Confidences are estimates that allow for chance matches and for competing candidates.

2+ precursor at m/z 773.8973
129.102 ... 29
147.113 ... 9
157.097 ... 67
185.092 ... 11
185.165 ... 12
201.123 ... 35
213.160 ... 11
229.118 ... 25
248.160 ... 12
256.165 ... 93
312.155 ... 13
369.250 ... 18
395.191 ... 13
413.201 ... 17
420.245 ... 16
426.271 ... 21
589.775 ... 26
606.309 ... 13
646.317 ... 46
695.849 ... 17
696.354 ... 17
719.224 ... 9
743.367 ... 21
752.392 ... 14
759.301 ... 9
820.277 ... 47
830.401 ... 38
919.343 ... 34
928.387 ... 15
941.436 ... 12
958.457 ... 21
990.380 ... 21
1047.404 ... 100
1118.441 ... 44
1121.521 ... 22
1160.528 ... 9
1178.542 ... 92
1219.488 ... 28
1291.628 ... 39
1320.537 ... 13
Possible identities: {"[+43.0058]-IVIGYQSHADTATK": 0.99}
Mods: carbamylation on the N-terminus
Molecular formula: C67H107N19O23
Mass error: +0.9 ppm
Matched intensity: 60%
From protein: Eukaryotic translation initiation factor 4E (EIF4E, P06730)
Protein's organism: Homo sapiens
Precursor neutral mass: 1545.780 Da
Order not fixed by the main ion series: A9-D10, T11-A12
Fragment annotation: 129.102: a1 | 147.113: y1 | 157.097: b1 | 185.165: int VI-CO | 213.160: int VI | 248.160: y2 | 256.165: b2 | 369.250: b3 | 420.245: y4 | 426.271: b4 | 589.775: y11++ | 606.309: y6 | 646.317: y12++ | 695.849: y13++ | 696.354: y13++ isotope | 743.367: y7 | 830.401: y8 | 941.436: y9-NH3 | 958.457: y9 | 1121.521: y10 | 1160.528: y11-H2O | 1178.542: y11 | 1291.628: y12

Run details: Sample: Homo sapiens. Sample details: run type: fraction series; strain: HEK293; material: cells; fraction: 12. Proteins were proteolysed with trypsin. The peptide ions were fragmented by HCD.